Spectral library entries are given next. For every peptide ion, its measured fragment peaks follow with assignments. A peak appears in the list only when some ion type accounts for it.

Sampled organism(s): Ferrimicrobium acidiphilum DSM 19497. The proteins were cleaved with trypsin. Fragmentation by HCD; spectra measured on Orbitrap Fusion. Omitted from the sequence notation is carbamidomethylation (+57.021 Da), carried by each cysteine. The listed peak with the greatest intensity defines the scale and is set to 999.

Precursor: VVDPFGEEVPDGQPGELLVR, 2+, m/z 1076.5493
175.119 [15] y1+,
217.133 [15] int. PF-CO,
245.128 [28] int. PF,
302.148 [13] int. PFG,
314.171 [22] b3+,
360.154 [16] int. DPF,
387.271 [13] y3+,
411.223 [13] b4+,
417.177 [12] int. DPFG,
431.193 [52] int. PFGE,
500.355 [24] y4+,
560.237 [70] int. PFGEE,
615.312 [15] b6+,
659.305 [115] int. PFGEEV,
744.357 [46] b7+,
783.474 [195] y7+,
845.408 [11] a8+,
873.400 [159] b8+,
919.969 [78] y17++,
968.554 [159] y9+,
972.468 [114] b9+,
1083.576 [36] y10+,
1163.605 [20] y11-NH3+,
1180.632 [999] y11+,
1279.701 [135] y12+,
1390.727 [14] y13-H2O+,
1408.745 [106] y13+,
1537.777 [38] y14+,
1577.773 [11] y15-NH3+,
1594.807 [105] y15+,
1741.880 [19] y16+,
1838.920 [33] y17+
Confidence: 0.99

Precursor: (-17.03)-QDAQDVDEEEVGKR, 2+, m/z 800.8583
175.118 [98] y1+,
200.103 [95] int. AQ,
298.104 [163] b3+,
315.130 [173] int. DAQ,
360.235 [181] y3+,
398.169 [50] a4+,
426.161 [203] b4+,
459.307 [107] y4+,
524.159 [92] b5-NH3+,
530.765 [91] y9++,
541.189 [706] b5+,
588.275 [120] y10++,
612.265 [62] a6+,
640.258 [276] b6+,
643.791 [61] y11-NH3++,
652.311 [138] y11++,
687.830 [259] y12++,
717.389 [206] y6+,
755.275 [70] b7+,
791.848 [130] precursor-H2O++,
792.351 [355] precursor-NH3++,
846.429 [314] y7+,
961.458 [999] y8+,
1060.523 [385] y9+,
1175.551 [428] y10+
Confidence: 0.99

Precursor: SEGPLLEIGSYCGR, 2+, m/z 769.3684
597.328 [97] b6+,
632.827 [256] y11++,
642.274 [97] y5+,
661.340 [176] y12++,
699.290 [676] y6+,
708.364 [97] b7-H2O+,
812.377 [594] y7+,
941.417 [999] y8+,
1054.502 [505] y9+,
1321.655 [141] y12+
Confidence: 0.99

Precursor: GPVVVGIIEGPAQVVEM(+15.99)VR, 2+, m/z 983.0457
155.082 [89] b2+,
254.150 [326] b3+,
325.224 [235] a4+,
353.219 [342] b4+,
424.292 [196] a5+,
452.287 [192] b5+,
509.308 [131] b6+,
594.400 [208] a7+,
622.394 [351] b7+,
649.337 [76] y5+,
735.478 [103] b8+,
864.521 [69] b9+,
980.552 [216] y9-CH4SO+,
1037.578 [383] y10-CH4SO+,
1044.556 [431] y9+,
1101.575 [999] y10+,
1166.619 [319] y11-CH4SO+,
1230.618 [734] y11+,
1279.706 [385] y12-CH4SO+,
1343.701 [828] y12+,
1449.805 [393] y14-CH4SO+,
1456.781 [225] y13+,
1513.801 [802] y14+,
1548.876 [131] y15-CH4SO+,
1549.875 [154] y15-CH4SO+ iso1,
1612.867 [289] y15+
Confidence: 0.99